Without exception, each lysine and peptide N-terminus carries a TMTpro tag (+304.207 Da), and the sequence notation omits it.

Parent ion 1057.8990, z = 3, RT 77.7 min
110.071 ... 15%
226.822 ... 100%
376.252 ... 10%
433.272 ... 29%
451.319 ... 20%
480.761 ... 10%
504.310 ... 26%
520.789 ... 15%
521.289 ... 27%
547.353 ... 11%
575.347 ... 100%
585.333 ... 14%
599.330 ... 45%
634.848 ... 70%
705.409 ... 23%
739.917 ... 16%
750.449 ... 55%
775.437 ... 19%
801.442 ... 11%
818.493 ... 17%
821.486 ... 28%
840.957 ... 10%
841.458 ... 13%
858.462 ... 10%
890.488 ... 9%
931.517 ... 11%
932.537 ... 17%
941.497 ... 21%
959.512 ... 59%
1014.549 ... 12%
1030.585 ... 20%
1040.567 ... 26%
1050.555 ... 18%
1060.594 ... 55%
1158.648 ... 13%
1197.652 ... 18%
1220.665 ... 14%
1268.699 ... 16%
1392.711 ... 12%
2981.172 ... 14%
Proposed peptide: AVTELNQHAPLAMVGDGINDAPAMK (confidence 0.99)
PTMs: only the fixed ones | Precursor mass error: +1.2 ppm | Explained intensity: 49% | Backbone bonds with an ion: 16 of 24 | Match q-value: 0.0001 | Measured neutral mass: 3170.675 Da | Residues whose order the peaks leave open: V2-E4, P10-L11, G15-D16, G17-I18, N19-D20, P22-M24
Peak identities: immonium H at 110.071; b1 at 376.252; y1 at 451.319; b8^2 at 599.330; b9^2 at 634.848; b4 at 705.409; b11^2 at 739.917; y4 at 750.449; b12^2 at 775.437; b5 at 818.493; y5 at 821.486; b13^2 at 840.957; b13^2 isotope at 841.458; b14^2 at 890.488; b6 at 932.537; y7 at 1050.555; b7 at 1060.594; b8 at 1197.652; y9 at 1220.665; b9 at 1268.699; y11 at 1392.711

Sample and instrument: The proteins were cleaved with trypsin. Source instrument: Orbitrap Fusion Lumos.